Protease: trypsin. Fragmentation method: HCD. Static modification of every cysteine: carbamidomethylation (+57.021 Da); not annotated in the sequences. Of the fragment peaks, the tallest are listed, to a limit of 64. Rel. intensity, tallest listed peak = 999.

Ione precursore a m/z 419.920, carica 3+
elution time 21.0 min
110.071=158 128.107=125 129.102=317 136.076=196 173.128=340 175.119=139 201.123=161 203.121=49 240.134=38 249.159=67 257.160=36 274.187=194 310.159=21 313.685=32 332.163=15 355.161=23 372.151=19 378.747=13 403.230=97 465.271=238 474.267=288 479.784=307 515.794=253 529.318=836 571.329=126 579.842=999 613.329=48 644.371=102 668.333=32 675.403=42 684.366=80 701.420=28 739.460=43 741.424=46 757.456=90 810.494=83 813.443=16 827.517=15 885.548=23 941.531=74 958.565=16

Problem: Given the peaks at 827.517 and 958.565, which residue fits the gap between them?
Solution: They sit 131.048 apart, and that matches methionine (M) (residue mass 131.040).

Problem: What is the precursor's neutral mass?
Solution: In daltons, 1256.738, from (m/z − 1.00728) × 3.

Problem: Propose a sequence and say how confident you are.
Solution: {"VTVMASLRRPK": "confident"}

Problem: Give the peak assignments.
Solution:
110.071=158[none] 128.107=125[none] 129.102=317[y1-H2O] 136.076=196[none] 173.128=340[a2] 175.119=139[none] 201.123=161[b2] 203.121=49[none] 240.134=38[none] 249.159=67[none] 257.160=36[none] 274.187=194[none] 310.159=21[none] 313.685=32[none] 332.163=15[internal TVM] 355.161=23[none] 372.151=19[none] 378.747=13[y6(2+)] 403.230=97[none] 465.271=238[none] 474.267=288[none] 479.784=307[y8(2+)] 515.794=253[none] 529.318=836[y9(2+)] 571.329=126[y10-NH3(2+)] 579.842=999[y10(2+)] 613.329=48[none] 644.371=102[none] 668.333=32[none] 675.403=42[none] 684.366=80[none] 701.420=28[none] 739.460=43[y6-NH3] 741.424=46[none] 757.456=90[none] 810.494=83[y7-NH3] 813.443=16[none] 827.517=15[y7] 885.548=23[none] 941.531=74[y8-NH3] 958.565=16[y8]

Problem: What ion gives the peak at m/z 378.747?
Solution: m/z 378.747 is assigned as y6(2+), that is, the last 6 residues (SLRRPK), charge 2+.

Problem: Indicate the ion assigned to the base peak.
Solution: That peak, m/z 579.842, is y10(2+): the last 10 residues (TVMASLRRPK), charge 2+.

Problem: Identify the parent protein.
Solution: DNA-dependent protein kinase catalytic subunit (PRKDC, P78527), residues 3726 to 3736.